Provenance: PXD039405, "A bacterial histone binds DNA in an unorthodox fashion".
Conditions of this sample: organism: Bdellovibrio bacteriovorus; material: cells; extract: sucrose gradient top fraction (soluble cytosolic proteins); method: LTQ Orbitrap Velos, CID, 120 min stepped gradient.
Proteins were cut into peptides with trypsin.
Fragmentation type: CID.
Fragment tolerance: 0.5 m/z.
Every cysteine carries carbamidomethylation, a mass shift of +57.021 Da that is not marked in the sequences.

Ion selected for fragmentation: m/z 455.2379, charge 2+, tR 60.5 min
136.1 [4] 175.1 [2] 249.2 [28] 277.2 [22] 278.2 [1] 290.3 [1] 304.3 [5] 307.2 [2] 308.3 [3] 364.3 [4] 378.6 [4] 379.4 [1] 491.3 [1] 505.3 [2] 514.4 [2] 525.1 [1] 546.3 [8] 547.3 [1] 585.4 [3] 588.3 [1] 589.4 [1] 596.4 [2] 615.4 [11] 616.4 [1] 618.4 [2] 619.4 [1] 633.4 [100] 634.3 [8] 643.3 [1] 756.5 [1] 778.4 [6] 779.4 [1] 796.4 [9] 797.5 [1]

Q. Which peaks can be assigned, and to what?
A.
m/z 633.4: y5
m/z 249.2: a2
m/z 277.2: b2
m/z 615.4: y5-H2O
m/z 796.4: y6
m/z 634.3: y5 iso1
m/z 546.3: y4
m/z 778.4: y6-H2O
m/z 304.3: y2
m/z 136.1: immonium Y
m/z 364.3: b3
m/z 308.3: y5-H2O^2
m/z 797.5: y6 iso1
m/z 547.3: y4 iso1

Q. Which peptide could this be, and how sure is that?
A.
  IYSLEER (prob. 98%)

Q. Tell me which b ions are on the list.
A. b2 and b3.

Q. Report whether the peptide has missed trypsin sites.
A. None.